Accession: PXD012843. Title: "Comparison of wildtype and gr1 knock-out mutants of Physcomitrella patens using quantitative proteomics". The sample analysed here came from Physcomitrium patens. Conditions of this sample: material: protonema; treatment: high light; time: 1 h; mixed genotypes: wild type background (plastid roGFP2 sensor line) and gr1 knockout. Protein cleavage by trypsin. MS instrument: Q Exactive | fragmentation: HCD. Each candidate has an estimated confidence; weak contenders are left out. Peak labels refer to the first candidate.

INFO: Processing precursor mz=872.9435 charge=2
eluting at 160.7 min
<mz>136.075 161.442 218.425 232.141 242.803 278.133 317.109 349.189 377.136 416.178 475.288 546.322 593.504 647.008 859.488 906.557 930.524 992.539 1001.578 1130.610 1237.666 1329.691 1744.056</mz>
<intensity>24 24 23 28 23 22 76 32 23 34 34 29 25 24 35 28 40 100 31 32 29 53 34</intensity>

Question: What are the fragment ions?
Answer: 317.109 b3 | 416.178 b4 | 475.288 y4 | 546.322 y5 | 859.488 y8 | 930.524 y9 | 1130.610 y11 | 1329.691 y13

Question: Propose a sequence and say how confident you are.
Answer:
#1 DSNVAQEAAALEASLQK | 99%